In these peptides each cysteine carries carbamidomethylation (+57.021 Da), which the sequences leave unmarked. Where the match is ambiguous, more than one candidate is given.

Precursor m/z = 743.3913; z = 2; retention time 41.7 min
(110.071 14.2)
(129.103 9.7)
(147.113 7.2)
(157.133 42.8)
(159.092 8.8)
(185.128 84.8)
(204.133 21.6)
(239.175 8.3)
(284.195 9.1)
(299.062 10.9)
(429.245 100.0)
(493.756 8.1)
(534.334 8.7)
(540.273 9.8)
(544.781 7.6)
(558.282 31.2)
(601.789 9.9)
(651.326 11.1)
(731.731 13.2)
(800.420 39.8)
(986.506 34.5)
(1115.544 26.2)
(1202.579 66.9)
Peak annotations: y4 at 429.245 | b2 at 185.128 | y9 at 1202.579 | a2 at 157.133 | y6 at 800.420 | y7 at 986.506 | y5 at 558.282 | y8 at 1115.544 | y2 at 204.133 | y10^2 at 651.326 | y9^2 at 601.789 | y5-H2O at 540.273 | y1-H2O at 129.103 | b3 at 284.195 | W immonium at 159.092 | y7^2 at 493.756 | y1 at 147.113
Likeliest peptide: ALVSEWK[+114.0429]EPQGK (confidence 0.99)
PTMs: a diglycine remnant of ubiquitin on K7 | Elemental formula: C66H104N18O21 | Calculated mass: 1484.7623 Da | Precursor error: +3.8 ppm | Intensity explained: 89% | Cleavages seen: 9 of 11 | Precursor neutral mass: 1484.768 Da

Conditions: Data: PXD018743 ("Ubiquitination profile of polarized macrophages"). The sample originates from Mus musculus. Conditions of this sample: material: macrophages; treatment: vehicle (PBS); extract: K-ε-GG ubiquitin remnant peptide enrichment. Cleaved with trypsin. Which instrument and fragmentation? Q Exactive and HCD.